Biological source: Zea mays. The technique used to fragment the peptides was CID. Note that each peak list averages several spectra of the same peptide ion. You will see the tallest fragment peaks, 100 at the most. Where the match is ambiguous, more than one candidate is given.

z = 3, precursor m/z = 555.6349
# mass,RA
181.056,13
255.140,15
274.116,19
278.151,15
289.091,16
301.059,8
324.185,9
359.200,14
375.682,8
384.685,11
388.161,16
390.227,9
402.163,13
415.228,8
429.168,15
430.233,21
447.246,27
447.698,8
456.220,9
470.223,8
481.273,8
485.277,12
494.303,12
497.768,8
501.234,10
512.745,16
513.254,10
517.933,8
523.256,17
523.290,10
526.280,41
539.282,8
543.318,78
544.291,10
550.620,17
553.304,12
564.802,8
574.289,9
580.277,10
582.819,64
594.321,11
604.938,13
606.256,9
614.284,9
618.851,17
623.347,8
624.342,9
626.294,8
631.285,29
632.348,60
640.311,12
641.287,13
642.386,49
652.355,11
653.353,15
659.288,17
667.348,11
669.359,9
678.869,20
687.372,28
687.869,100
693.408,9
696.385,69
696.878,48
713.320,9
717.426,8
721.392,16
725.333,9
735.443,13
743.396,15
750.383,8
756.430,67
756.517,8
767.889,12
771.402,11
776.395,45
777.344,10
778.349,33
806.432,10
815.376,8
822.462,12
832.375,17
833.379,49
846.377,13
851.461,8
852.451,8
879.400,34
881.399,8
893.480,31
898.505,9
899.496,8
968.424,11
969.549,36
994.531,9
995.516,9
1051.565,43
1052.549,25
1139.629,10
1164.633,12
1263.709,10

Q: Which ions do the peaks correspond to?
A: 359.200 [y3], 430.233 [y4], 543.318 [y5], 642.386 [y6], 756.430 [y7], 893.480 [y8], 447.246 [y8 2+], 994.531 [y9], 497.768 [y9 2+], 1051.565 [y10], 526.280 [y10 2+], 1164.633 [y11], 582.819 [y11 2+], 1263.709 [y12], 632.348 [y12 2+], 696.385 [y13 2+], 776.395 [y14 2+], 517.933 [y14 3+], 274.116 [b2], 501.234 [b4], 255.140 [y2-NH3], 623.347 [y12-H2O 2+], 687.372 [y13-H2O 2+], 687.869 [y13-NH3 2+], 767.889 [y14-NH3 2+], 289.091 [internal C[Carbamidomethyl]Q], 388.161 [internal C[Carbamidomethyl]QV], 696.878 [y13 2+ isotope]

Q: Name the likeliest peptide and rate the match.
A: LC[Carbamidomethyl]QVLGTHNVLASPR
Posterior probability: 99%